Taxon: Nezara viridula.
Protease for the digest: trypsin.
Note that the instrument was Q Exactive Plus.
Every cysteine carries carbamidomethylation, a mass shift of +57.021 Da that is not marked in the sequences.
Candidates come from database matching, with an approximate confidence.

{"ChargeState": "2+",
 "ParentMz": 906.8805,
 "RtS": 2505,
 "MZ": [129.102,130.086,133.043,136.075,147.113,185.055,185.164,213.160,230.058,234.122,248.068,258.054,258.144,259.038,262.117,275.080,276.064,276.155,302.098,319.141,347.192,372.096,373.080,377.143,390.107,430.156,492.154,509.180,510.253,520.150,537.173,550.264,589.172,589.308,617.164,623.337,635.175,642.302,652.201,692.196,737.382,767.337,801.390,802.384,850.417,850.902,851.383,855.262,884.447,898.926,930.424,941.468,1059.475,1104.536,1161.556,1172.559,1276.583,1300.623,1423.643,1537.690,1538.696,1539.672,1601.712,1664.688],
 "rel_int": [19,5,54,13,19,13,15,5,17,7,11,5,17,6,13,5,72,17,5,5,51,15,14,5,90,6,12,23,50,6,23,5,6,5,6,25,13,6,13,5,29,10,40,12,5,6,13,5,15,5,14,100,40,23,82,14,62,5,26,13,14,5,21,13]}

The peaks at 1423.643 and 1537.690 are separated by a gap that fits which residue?
Gap of 114.047 observed, consistent with residue mass 114.043 for asparagine (N).

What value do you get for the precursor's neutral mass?
Mass (neutral) 1811.746 Da, computed as (m/z − 1.00728) × 2.

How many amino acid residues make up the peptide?
The peptide is 15 residues long.

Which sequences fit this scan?
- CDNFDGYGFNLYAEK, probability 0.99

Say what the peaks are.
m/z 129.102: y1-18
m/z 130.086: y1-17
m/z 133.043: a1
m/z 136.075: imm. Y
m/z 147.113: y1
m/z 234.122: int. NF-28
m/z 248.068: a2
m/z 258.054: b2-18
m/z 258.144: y2-18
m/z 262.117: int. NF
m/z 276.064: b2
m/z 276.155: y2
m/z 319.141: int. GFN
m/z 347.192: y3
m/z 372.096: b3-18
m/z 373.080: b3-17
m/z 377.143: int. DNF
m/z 390.107: b3
m/z 509.180: a4
m/z 510.253: y4
m/z 520.150: b4-17
m/z 537.173: b4
m/z 623.337: y5
m/z 635.175: b5-17
m/z 652.201: b5
m/z 692.196: b6-17
m/z 737.382: y6
m/z 855.262: b7-17
m/z 884.447: y7
m/z 941.468: y8
m/z 1104.536: y9
m/z 1161.556: y10
m/z 1276.583: y11
m/z 1423.643: y12
m/z 1537.690: y13
m/z 1538.696: y13 M+1

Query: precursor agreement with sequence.
With a calculated m/z of 906.8803, the error comes to +0.2 ppm.

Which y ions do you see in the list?
y1, y2, y3, y4, y5, y6, y7, y8, y9, y10, y11, y12 and y13.

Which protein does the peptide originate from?
PDZ domain-containing protein (NEZAVI_LOCUS4292, A0A9P0EEW2), residues 19 to 33.